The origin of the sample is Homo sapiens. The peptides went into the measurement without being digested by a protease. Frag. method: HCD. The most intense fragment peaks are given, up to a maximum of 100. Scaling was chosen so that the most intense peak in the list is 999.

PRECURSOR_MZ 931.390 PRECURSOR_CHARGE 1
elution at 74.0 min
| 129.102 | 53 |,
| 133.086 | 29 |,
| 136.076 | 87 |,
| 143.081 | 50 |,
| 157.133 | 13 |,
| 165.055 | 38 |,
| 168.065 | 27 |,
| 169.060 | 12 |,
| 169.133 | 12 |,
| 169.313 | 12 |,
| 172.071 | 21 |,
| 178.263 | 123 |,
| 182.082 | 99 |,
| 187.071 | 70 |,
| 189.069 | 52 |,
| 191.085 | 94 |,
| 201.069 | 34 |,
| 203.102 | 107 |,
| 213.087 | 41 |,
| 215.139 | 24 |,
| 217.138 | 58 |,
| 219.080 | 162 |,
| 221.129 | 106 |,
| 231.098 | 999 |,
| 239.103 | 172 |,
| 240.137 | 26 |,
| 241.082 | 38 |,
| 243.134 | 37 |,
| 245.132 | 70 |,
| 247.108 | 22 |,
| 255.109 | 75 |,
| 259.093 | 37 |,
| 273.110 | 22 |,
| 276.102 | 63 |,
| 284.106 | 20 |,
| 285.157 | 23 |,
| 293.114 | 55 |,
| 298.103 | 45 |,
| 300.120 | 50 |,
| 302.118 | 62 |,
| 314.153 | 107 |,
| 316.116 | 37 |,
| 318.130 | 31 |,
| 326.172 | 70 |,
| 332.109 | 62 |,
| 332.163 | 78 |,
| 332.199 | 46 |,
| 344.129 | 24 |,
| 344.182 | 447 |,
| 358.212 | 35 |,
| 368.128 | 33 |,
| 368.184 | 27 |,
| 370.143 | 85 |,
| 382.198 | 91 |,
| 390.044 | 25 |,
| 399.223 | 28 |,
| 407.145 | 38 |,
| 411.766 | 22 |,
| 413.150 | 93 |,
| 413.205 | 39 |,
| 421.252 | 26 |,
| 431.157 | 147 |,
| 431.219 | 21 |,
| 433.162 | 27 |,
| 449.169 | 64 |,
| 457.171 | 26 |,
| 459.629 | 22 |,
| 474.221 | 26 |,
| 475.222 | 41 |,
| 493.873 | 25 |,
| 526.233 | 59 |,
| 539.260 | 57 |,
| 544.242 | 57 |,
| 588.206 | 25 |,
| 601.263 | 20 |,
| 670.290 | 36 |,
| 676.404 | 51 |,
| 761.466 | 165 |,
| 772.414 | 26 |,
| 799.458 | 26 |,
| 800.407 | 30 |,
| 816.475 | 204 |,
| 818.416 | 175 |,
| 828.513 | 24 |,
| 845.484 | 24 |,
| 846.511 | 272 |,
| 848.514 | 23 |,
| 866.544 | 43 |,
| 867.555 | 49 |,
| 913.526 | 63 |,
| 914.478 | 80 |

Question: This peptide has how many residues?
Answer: Number of residues: 8.

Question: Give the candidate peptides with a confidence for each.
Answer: TEIMSMGY (0.99)

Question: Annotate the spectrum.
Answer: y1 +Y at 182.08 | y2 +G at 239.10 | y3 +M at 370.14 | y4 +S at 457.17 | b2 +TE at 231.10 | b3 +I at 344.18 | b4 +M at 475.22 | b5-18 at 544.24 | a2 at 203.10 | SMG internal at 276.10 | IMS-18 internal at 314.15 | IMS internal at 332.16 | MSMG internal at 407.15 | immonium Y at 136.08

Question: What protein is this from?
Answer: UV excision repair protein RAD23 homolog A (RAD23A, P54725), residues 168 to 175; number of other genes with the same peptide: 1.